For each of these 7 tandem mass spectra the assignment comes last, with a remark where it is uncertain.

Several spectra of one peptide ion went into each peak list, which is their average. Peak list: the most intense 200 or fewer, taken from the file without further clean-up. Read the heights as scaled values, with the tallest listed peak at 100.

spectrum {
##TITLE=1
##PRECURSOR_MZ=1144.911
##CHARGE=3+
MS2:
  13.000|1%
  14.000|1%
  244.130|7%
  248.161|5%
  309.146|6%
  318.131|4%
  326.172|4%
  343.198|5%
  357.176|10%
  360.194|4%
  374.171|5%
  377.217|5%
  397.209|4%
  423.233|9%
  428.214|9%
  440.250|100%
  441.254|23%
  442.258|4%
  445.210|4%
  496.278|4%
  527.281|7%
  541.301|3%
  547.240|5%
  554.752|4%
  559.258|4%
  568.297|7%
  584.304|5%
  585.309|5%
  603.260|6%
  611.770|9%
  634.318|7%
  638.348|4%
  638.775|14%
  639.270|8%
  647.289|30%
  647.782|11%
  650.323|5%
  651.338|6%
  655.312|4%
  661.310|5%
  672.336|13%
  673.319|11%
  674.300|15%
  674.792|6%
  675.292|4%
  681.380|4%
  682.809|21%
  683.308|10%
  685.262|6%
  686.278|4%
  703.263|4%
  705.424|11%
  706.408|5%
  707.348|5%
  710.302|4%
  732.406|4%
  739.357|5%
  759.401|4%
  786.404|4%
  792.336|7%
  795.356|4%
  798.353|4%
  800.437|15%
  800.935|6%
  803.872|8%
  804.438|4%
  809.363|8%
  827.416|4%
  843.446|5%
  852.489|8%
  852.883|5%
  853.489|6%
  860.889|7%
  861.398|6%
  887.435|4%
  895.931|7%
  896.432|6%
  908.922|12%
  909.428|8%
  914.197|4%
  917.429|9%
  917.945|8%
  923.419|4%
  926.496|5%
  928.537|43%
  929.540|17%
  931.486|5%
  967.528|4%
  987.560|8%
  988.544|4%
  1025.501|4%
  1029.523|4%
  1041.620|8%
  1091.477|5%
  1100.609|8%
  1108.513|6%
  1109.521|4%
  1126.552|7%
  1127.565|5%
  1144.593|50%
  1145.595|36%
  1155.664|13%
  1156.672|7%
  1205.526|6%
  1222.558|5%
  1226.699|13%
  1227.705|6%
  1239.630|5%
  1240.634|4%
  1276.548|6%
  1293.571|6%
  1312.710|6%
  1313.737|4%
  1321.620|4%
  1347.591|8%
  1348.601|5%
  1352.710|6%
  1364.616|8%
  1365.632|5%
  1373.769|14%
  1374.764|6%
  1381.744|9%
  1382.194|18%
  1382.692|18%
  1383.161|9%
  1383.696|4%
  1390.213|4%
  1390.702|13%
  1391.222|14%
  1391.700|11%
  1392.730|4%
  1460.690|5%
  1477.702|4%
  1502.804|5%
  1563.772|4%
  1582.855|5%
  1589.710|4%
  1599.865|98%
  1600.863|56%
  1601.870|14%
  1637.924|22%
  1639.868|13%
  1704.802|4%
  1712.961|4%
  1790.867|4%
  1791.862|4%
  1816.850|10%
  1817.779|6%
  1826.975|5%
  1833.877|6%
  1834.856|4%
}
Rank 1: (+43.01)-HHQTYVNNANAALENLPEFANLPVEELITK (99%)
PTMs: carbamylation on the N-terminus; Order taken from the database: H1-H2, Q3-T4, N8-A9, P23-V24, E25-I28, T29-K30
Peak labels:
1599.87 y14+
1600.86 y14+ iso1
928.54 y8+
647.29 b11++
682.81 b12++
929.54 y8+ iso1
800.44 y14++
674.30 b12-NH3++
1601.87 y14+ iso2
1373.77 y12+
638.78 b11-NH3++
1226.70 y11+
1155.66 y10+
672.34 int PEFANL
908.92 b16-NH3++
647.78 b11++ iso1
683.31 b12++ iso1
1816.85 b16-NH3+
357.18 int LEN
428.21 int ALEN
917.43 b16++
611.77 b10++
1347.59 b12-NH3+
1364.62 b12+
1041.62 y9+
809.36 b6+
909.43 b16-NH3++ iso1
639.27 b11-NH3++ iso1
917.95 b16++ iso1
803.87 b14++
860.89 b15++
1156.67 y10+ iso1
568.30 int PVEEL
792.34 b6-NH3+
1227.71 y11+ iso1
1293.57 b11+
800.94 y14++ iso1
1276.55 b11-NH3+
1374.76 y12+ iso1
1312.71 y24++
674.79 b12-NH3++ iso1
603.26 b10-NH3++
1205.53 b10-NH3+
1833.88 b16+
861.40 b15++ iso1
1108.51 b9+
1582.86 y14-NH3+
1460.69 b13-NH3+
1091.48 b9-NH3+
547.24 b4+
1826.98 y16+
248.16 y2+
1348.60 b12-NH3+ iso1
1502.80 y13+
374.17 int PEF
1365.63 b12+ iso1
739.36 b13++
1222.56 b10+
710.30 b5+
1712.96 y15+
554.75 b9++
1834.86 b16+ iso1
923.42 b7+
795.36 b14-NH3++
559.26 int PEFAN
675.29 b12-NH3++ iso2
445.21 int PEFA
326.17 int PVE
1109.52 b9+ iso1
318.13 b2+
681.38 int PVEELI
732.41 y6+
1589.71 b14-NH3+
1477.70 b13+

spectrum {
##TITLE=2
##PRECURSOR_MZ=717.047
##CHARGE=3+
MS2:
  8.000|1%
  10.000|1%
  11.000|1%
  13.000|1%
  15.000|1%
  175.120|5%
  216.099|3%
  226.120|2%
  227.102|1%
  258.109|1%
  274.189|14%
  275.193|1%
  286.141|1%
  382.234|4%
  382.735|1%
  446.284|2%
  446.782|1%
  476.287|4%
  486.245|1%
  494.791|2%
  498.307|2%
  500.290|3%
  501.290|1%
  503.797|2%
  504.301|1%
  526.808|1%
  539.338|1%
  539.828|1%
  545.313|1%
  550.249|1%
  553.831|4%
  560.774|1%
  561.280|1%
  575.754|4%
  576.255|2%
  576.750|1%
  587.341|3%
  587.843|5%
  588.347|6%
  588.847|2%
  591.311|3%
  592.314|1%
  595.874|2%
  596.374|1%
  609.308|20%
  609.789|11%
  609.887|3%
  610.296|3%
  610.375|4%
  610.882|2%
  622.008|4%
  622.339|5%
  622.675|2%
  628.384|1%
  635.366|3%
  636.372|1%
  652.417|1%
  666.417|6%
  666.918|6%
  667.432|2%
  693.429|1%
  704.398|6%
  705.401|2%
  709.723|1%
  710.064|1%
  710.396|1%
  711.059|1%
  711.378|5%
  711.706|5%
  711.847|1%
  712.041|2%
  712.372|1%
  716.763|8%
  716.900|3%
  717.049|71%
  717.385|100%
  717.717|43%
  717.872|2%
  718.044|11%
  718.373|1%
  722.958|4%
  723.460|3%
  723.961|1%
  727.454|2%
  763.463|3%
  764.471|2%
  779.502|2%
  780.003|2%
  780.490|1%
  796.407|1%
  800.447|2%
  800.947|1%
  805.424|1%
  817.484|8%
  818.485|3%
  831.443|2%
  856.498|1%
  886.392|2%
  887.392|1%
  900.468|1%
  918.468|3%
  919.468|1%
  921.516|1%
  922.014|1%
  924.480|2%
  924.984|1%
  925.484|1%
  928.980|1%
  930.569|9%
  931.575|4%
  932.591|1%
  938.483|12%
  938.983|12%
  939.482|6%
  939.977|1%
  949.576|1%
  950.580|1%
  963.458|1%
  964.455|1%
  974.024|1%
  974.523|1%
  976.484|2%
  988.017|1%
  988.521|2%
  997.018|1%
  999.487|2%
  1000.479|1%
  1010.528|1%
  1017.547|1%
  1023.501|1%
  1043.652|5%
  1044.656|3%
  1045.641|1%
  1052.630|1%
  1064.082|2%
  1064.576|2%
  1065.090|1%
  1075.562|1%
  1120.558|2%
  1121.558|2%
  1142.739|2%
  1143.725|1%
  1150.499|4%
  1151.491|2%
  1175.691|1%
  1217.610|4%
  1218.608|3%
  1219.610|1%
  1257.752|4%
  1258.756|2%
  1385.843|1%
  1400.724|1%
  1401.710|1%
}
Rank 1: LGDIEYREVPVEVKPEVR, carrying a sodium ion in place of a proton (+21.982 Da) at an undetermined site (99%)
Protein: Autonomous glycyl radical cofactor (grcA, P68066)
Peak labels:
717.39 parent+++ iso1
717.05 parent+++
717.72 parent+++ iso2
274.19 y2+
938.48 b16++
938.98 b16++ iso1
718.04 parent+++ iso3
939.48 b16++ iso2
175.12 y1+
711.38 parent-NH3+++
711.71 parent-NH3+++ iso1
610.38 y5-H2O+
500.29 y4+
800.45 y13++
712.04 parent-NH3+++ iso2
727.45 y6+
988.52 b17++ iso1
712.37 parent-NH3+++ iso3
550.25 b5+
275.19 y2+ iso1
856.50 y7+
1052.63 y9+
939.98 b16++ iso3
711.85 b12++
628.38 y5+
800.95 y13++ iso1
922.01 y15++ iso1
988.02 b17++
501.29 y4+ iso1
921.52 y15++
526.81 y9++

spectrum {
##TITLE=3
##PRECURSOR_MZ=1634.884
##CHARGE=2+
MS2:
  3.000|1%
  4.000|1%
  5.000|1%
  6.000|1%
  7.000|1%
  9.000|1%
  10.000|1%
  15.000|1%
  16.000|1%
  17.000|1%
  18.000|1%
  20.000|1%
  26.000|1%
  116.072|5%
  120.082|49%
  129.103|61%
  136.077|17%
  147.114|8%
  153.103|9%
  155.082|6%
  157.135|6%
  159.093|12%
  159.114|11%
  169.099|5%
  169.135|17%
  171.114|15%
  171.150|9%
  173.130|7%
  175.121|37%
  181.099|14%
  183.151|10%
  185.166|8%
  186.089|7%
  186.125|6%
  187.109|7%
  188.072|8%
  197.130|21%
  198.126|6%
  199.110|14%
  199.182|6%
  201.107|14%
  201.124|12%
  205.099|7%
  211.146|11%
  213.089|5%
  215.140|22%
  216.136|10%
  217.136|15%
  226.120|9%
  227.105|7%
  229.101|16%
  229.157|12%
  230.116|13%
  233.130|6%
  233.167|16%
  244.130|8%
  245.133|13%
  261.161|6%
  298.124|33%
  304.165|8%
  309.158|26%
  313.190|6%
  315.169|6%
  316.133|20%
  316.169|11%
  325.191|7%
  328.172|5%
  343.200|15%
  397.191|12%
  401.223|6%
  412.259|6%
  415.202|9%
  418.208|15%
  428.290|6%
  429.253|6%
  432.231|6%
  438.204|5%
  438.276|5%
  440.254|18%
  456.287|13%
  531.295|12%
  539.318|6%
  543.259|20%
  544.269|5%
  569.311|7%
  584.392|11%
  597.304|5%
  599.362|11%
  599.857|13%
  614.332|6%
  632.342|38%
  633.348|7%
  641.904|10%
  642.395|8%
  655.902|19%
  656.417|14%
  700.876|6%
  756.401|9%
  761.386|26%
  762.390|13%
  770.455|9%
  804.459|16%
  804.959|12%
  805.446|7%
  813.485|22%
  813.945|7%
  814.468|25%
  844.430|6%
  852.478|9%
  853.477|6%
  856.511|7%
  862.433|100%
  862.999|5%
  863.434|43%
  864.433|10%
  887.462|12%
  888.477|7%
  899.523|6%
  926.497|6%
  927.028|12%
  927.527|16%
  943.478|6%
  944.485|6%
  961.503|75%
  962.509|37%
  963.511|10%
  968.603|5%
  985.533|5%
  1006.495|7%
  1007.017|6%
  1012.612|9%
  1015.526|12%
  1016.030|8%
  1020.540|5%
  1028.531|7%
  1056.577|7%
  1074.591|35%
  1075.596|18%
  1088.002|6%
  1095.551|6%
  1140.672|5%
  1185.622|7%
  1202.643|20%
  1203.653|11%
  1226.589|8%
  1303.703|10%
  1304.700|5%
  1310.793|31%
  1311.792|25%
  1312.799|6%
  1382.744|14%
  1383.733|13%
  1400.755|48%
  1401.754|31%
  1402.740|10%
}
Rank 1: KVDIKPFAIQGLPM(+15.99)SVQPTQLVTETLNER (98%)
PTMs: oxidation on M14; Protein: Chromosome partition protein MukB (mukB, P22523); Order taken from the database: K1-D3, P6-A8, I9-Q10, G11-L12, P13-Q17
Peak labels:
862.43 y7+
961.50 y8+
120.08 imm F
1400.76 y12+
863.43 y7+ iso1
632.34 y5+
175.12 y1+
962.51 y8+ iso1
1074.59 y9+
1310.79 b12+
1401.75 y12+ iso1
761.39 y6+
1311.79 b12+ iso1
215.14 int TL
197.13 int TL-H2O
1202.64 y10+
1075.60 y9+ iso1
440.25 int PTQL
171.11 int GL
418.21 y3+
217.14 int PF-CO
343.20 b3+
1382.74 y12-H2O+
181.10 int PT-H2O
199.11 int PT
245.13 int PF
456.29 b4+
230.12 int TQ
762.39 y6+ iso1
1383.73 y12-H2O+ iso1
531.30 y4+
201.12 int VT
1203.65 y10+ iso1
584.39 b5+
316.17 int PFA
159.11 int SV-CO
211.15 b2-NH3+
963.51 y8+ iso2
864.43 y7+ iso2
1402.74 y12+ iso2
1303.70 y11+
415.20 int GLPM(+15.99)
226.12 int QP
304.17 y2+
187.11 int SV
633.35 y5+ iso1
186.09 int QG
173.13 int VT-CO
805.45 y14-H2O++
1056.58 y9-H2O+
325.19 b3-H2O+
1185.62 y21++
614.33 y5-H2O+
313.19 int AIQ
1312.80 b12+ iso2
412.26 int IQGL
429.25 int PFAI
539.32 int PTQLV
844.43 y7-H2O+
198.13 int QP-CO
315.17 int SVQ
944.49 y8-NH3+
943.48 y8-H2O+
428.29 a4+
1140.67 b10+
169.10 int SV-H2O
1304.70 y11+ iso1
438.28 b4-H2O+

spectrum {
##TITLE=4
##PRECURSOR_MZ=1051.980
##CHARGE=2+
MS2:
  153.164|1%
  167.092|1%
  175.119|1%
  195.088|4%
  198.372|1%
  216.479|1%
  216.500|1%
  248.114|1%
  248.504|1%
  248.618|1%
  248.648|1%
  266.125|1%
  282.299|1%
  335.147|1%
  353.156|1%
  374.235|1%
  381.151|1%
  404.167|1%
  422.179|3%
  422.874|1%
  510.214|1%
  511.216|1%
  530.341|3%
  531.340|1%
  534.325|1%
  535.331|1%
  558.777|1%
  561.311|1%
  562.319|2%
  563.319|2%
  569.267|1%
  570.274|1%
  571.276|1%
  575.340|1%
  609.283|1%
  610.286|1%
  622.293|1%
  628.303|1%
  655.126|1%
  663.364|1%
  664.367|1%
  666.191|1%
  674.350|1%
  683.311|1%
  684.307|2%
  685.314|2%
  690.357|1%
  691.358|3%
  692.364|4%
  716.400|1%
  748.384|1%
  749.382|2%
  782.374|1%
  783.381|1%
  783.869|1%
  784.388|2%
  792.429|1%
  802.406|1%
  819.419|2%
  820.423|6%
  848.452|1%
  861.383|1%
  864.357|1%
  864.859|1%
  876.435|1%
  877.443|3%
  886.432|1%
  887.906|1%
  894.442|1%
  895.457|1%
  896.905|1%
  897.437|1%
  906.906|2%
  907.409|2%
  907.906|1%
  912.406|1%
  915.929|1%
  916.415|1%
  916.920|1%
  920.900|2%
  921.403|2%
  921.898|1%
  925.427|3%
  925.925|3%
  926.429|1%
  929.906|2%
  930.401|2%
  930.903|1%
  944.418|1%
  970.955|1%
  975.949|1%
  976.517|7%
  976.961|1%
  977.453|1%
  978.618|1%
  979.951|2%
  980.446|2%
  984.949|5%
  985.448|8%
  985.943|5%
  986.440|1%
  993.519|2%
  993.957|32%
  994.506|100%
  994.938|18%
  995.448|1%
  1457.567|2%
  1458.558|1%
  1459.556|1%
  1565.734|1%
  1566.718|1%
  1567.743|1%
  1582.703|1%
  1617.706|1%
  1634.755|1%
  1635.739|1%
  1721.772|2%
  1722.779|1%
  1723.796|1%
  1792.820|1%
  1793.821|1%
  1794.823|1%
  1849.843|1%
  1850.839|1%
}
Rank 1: HGASC(+57.02)PVGMGVSC(+57.02)SADRNIK (60%)
Peak labels:
195.09 b2+
530.34 y4+
266.13 b3+
248.11 b3-H2O+
353.16 b4+
531.34 y4+ iso1
716.40 y6+
335.15 b4-H2O+
167.09 a2+
374.24 y3+

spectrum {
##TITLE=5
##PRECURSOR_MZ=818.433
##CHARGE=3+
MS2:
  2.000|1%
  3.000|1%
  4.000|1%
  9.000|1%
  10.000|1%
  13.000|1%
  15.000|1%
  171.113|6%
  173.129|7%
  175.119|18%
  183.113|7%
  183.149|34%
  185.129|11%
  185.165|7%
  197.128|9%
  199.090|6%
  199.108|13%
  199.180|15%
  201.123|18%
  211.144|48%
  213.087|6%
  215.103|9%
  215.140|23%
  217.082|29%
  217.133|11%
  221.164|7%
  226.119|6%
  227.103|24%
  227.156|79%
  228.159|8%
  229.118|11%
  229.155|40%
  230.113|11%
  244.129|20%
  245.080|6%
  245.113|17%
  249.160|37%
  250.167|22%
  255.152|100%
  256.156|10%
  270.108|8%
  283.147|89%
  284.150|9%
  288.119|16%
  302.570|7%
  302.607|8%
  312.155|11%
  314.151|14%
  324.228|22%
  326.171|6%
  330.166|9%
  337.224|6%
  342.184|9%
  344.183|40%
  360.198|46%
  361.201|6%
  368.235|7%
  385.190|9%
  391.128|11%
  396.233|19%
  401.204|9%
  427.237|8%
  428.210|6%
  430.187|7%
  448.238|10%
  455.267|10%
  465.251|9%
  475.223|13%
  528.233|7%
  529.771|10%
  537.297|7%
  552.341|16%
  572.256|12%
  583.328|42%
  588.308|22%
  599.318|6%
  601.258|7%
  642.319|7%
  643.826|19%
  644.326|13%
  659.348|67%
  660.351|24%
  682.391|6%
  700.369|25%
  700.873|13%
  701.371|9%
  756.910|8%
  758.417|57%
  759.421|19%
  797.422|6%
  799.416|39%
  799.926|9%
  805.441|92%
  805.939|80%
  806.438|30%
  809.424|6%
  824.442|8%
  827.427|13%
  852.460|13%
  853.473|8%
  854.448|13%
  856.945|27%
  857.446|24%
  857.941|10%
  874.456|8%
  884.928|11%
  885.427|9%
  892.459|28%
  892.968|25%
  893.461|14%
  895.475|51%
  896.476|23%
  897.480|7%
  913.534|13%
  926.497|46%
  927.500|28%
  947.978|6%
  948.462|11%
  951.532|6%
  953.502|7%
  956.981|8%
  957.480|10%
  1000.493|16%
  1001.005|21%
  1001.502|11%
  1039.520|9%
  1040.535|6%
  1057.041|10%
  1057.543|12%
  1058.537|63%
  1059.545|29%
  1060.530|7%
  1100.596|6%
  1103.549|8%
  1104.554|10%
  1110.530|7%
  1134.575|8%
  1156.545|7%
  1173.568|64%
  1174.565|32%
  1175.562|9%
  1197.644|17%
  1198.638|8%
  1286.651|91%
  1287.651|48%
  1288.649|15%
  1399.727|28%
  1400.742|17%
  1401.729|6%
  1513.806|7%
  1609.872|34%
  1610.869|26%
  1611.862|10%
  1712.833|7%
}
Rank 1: (+57.02)-LLLS(+57.02)EACPLILDYHVALDNAR (55%) or LLLS(+57.02)E(+57.02)ACPLILDYHVALDNAR (45%)
The doubt is over which residue is modified.
Protein: Adenylosuccinate synthetase (purA, P0A7D4)
Peak labels for the leading candidate:
805.44 y14++
1286.65 y11+
805.94 y14++ iso1
659.35 y6+
1173.57 y10+
1058.54 y9+
758.42 y7+
895.48 y8+
1287.65 y11+ iso1
360.20 y3+
1609.87 y14+
1174.57 y10+ iso1
806.44 y14++ iso2
1059.55 y9+ iso1
1399.73 y12+
892.46 y16++
856.95 y15++
1610.87 y14+ iso1
700.37 y12++
892.97 y16++ iso1
857.45 y15++ iso1
660.35 y6+ iso1
896.48 y8+ iso1
324.23 int PLI
588.31 y5+
759.42 y7+ iso1
643.83 y11++
175.12 y1+
1400.74 y12+ iso1
552.34 int PLILD
1288.65 y11+ iso2
893.46 y16++ iso2
314.15 int CPL
700.87 y12++ iso1
644.33 y11++ iso1
475.22 y4+
948.46 y17-NH3++
957.48 y17++ iso1
1611.86 y14+ iso2
529.77 y9++
857.94 y15++ iso2
448.24 y8++
1104.55 b19++
342.18 y3-H2O+
385.19 int ACPL
701.37 y12++ iso2
1175.56 y10+ iso2
956.98 y17++
427.24 int CPLI
756.91 y13++
1156.55 y10-NH3+
642.32 y6-NH3+
897.48 y8+ iso2
1401.73 y12+ iso2
361.20 y3+ iso1
947.98 y17-H2O++
171.11 b1+

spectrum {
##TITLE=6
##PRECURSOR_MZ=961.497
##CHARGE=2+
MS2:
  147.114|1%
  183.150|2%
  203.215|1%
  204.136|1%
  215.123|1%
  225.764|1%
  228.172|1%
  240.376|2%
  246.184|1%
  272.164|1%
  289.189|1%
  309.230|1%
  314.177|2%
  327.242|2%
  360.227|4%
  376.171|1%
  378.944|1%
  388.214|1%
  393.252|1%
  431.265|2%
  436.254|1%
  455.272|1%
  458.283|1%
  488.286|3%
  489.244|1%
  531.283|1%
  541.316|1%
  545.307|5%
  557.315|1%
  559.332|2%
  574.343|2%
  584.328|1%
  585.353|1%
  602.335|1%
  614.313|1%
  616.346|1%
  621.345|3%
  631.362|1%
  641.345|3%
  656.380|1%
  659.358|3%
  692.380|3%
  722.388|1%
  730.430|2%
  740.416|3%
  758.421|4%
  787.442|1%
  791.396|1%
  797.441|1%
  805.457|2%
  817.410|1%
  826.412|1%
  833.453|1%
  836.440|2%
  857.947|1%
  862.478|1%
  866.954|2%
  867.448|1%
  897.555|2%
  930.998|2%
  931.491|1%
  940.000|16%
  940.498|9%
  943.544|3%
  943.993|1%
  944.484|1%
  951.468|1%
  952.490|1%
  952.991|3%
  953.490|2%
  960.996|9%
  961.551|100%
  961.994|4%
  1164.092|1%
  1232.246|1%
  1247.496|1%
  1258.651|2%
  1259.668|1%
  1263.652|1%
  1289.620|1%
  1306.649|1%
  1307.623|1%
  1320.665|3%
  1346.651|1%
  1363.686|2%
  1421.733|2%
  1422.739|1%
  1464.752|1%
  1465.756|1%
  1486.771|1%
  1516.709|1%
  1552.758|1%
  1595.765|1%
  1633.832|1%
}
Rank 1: KVVMT(+43.01)GPSKDNTPMFVK (99%)
PTMs: carbamylation on T5; Protein: Glyceraldehyde-3-phosphate dehydrogenase A (gapA, P0A9B2); Order taken from the database: K1-V2, P7-K9, P13-M14
Peak labels:
621.35 y5+
952.99 parent-NH3++
659.36 b6+
641.35 b6-H2O+
1320.67 y12+
953.49 parent-NH3++ iso1
836.44 y7+
574.34 a5+
327.24 b3+
826.41 b8-NH3+
246.18 y2+
602.34 b5+
631.36 a6+
1263.65 y11+
393.25 y3+
952.49 parent-H2O++
147.11 y1+
458.28 b4+
951.47 y8+
531.28 y9-H2O++
584.33 b5-H2O+
1595.77 y14+
722.39 y6+
228.17 b2+
376.17 int PMF
309.23 b3-H2O+

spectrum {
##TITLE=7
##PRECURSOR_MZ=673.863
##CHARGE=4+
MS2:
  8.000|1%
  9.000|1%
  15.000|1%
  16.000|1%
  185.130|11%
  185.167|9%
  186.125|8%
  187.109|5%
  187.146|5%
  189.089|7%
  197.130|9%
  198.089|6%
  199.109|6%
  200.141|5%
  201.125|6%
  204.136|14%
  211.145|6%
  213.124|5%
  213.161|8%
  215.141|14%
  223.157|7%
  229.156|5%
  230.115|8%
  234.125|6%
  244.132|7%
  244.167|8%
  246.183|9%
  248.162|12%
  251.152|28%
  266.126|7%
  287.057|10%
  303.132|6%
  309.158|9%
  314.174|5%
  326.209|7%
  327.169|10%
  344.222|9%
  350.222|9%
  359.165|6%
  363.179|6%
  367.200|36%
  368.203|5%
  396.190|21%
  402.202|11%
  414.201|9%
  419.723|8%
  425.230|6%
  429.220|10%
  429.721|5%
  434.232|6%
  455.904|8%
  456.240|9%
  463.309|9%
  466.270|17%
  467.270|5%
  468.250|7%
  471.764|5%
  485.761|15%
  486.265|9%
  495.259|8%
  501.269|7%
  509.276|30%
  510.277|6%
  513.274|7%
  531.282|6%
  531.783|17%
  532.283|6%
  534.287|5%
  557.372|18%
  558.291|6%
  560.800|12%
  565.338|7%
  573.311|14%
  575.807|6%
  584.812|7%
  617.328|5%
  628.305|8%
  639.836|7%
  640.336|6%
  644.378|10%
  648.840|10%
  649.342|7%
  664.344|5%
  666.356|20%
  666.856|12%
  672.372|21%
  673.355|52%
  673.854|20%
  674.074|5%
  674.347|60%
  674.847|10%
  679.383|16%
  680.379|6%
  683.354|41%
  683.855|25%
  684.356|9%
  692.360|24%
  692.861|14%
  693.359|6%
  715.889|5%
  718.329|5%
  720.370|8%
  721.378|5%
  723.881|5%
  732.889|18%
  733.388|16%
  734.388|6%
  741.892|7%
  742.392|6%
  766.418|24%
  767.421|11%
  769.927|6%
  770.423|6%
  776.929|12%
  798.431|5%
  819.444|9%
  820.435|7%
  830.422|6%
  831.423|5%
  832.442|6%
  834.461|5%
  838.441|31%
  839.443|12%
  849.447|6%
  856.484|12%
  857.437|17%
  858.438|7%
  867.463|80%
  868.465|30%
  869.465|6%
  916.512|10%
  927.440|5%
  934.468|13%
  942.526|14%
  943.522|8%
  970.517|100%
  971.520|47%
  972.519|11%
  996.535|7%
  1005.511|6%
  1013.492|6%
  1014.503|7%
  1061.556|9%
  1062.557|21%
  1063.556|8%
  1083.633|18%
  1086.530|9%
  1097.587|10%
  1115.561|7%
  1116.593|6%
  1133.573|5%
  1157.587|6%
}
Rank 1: LHTYRDAIPTQSVLTI(+15.99)TSNVVYGK (99%)
PTMs: oxidation on I16; Protein: Formate acetyltransferase 1 (pflB, P09373); Order taken from the database: L1-H2, T3-A7
Peak labels:
970.52 b8+
867.46 y8+
971.52 b8+ iso1
683.35 b12-H2O++
367.20 y3+
868.47 y8+ iso1
251.15 b2+
683.86 b12-H2O++ iso1
692.36 b12++
766.42 y7+
732.89 b13-H2O++
466.27 y4+
857.44 b7+
679.38 y6+
733.39 b13-H2O++ iso1
485.76 b8++
204.14 y2+
692.86 b12++ iso1
215.14 int LT
942.53 a8+
402.20 int TSNV
972.52 b8+ iso2
767.42 y7+ iso1
185.13 int AI
327.17 int PTQ
429.22 b7++
1097.59 y10+
648.84 b11++
486.27 b8++ iso1
185.17 int VL-CO
414.20 int PTQS
684.36 b12-H2O++ iso2
197.13 int LT-H2O
309.16 int PTQ-H2O
344.22 int LTI(+15.99)
186.13 y2-H2O+
213.16 int VL
943.52 a8+ iso1
230.12 int TQ
858.44 b7+ iso1
513.27 int PTQSV
649.34 b11++ iso1
996.54 y9+
223.16 a2+
326.21 int LTI(+15.99)-H2O
741.89 b13++
189.09 int TS
565.34 y5+
639.84 b11-H2O++
584.81 b10++
425.23 y8-H2O++
211.15 int IP
680.38 y6+ iso1
303.13 int TSN
849.45 b23+++
742.39 b13++ iso1
199.11 int PT
575.81 b10-H2O++
869.47 y8+ iso2
434.23 y8++
640.34 b11-H2O++ iso1
693.36 b12++ iso2
798.43 b14++
368.20 y3+ iso1
534.29 b9++
429.72 b7++ iso1
467.27 y4+ iso1
187.15 int LT-CO
187.11 y2-NH3+

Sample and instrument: Material from Escherichia coli was analysed. The peptide ions were fragmented by HCD.